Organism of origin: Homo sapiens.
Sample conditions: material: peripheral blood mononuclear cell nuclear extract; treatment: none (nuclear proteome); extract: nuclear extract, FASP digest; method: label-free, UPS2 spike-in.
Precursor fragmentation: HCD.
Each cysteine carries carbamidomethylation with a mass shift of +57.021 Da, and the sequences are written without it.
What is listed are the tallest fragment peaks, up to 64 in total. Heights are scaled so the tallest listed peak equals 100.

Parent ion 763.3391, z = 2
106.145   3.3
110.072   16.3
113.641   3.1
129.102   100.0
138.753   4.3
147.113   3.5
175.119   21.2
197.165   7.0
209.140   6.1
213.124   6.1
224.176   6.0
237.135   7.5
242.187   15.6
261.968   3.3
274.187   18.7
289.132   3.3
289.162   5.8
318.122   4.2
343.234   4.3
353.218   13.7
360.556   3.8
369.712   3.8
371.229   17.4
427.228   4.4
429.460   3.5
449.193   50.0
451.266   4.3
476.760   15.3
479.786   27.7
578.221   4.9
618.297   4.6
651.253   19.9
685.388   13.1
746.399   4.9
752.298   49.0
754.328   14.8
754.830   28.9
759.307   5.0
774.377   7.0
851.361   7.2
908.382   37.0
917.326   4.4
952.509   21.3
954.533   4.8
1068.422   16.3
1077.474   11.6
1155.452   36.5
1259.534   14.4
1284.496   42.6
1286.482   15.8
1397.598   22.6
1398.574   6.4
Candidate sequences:
1. KLESCGVTSDNCR (0.99)
Mods: only the fixed ones
Chemical formula: C58H100N20O24S2
Calculated monoisotopic mass: 1524.6661 Da
Precursor mass error: -1.6 ppm
Protein match: Ribonuclease inhibitor (RNH1, P13489)
Species: Homo sapiens
Observed mass: 1524.664 Da
Stretches of unproven order: S9-D10, N11-C12
Peak identities: y1+ at 175.119, b2-H2O+ at 224.176, b2+ at 242.187, y2-NH3+ at 318.122, a3+ at 343.234, b3-H2O+ at 353.218, b3+ at 371.229, y3+ at 449.193, y10++ at 578.221, b5+ at 618.297, y5+ at 651.253, y6+ at 752.298, p-H2O++ at 754.328, p-NH3++ at 754.830, b7+ at 774.377, y7+ at 851.361, y8+ at 908.382, y9+ at 1068.422, b10+ at 1077.474, y10+ at 1155.452, y11+ at 1284.496, y12+ at 1397.598